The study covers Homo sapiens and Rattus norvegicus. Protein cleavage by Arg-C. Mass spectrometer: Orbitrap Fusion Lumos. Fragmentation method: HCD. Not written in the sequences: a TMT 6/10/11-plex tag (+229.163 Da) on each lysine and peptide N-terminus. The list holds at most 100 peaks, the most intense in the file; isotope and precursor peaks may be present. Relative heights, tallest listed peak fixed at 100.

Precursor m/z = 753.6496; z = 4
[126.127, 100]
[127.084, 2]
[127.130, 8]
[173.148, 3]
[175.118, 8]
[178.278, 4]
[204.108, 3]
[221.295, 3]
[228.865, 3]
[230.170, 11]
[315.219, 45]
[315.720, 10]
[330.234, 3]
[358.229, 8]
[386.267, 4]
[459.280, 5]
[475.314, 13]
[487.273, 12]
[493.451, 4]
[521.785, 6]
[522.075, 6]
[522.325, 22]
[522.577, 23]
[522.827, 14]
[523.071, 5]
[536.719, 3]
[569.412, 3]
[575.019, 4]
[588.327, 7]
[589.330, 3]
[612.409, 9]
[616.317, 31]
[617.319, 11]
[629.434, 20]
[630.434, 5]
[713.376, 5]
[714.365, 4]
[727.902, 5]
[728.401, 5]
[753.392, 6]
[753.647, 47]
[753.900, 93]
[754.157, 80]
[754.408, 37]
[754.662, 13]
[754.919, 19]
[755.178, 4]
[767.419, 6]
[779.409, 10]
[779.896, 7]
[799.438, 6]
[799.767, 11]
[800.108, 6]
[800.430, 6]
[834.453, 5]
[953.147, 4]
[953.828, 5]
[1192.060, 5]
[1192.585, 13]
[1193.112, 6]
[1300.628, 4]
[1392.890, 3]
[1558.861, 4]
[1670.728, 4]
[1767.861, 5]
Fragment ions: 175.118 -> y1 +R; 629.434 -> y3 +PK; 315.219 -> y3^2; 727.902 -> y13^2; 799.438 -> y22^3; 358.229 -> b1 +Q; 487.273 -> b2 +E; 616.317 -> b3 +E; 713.376 -> b4 +P; 779.409 -> b12^2; 1192.060 -> b22^2; 612.409 -> y3-17; 330.234 -> a1; 459.280 -> a2; 588.327 -> a3; 753.647 -> precursor^4; 230.170 -> whole tag; 126.127 -> reporter ion; 127.130 -> reporter ion; 315.720 -> y3^2 M+1; 589.330 -> a3 M+1; 617.319 -> b3 M+1; 630.434 -> y3 M+1; 728.401 -> y13^2 M+1; 753.900 -> precursor^4 M+1; 754.157 -> precursor^4 M+2; 754.408 -> precursor^4 M+3; 799.767 -> y22^3 M+1; 800.108 -> y22^3 M+2
Rank 1: QEEPPPGPQRPDQSAAAAGPGDPKR
Reliability: probable
Elemental formula: C123[13C]8H209N37[15N]2O42 | Calculated mass: 3010.5626 Da | Precursor error: +2.2 ppm | Protein match: Telomerase RNA component interacting RNase (TRIR, Q9BQ61) | Location: 81-105 | Taxon: Homo sapiens | Neutral mass: 3010.569 Da | Stretches of unproven order: P5-D12, Q13-D22, P23-K24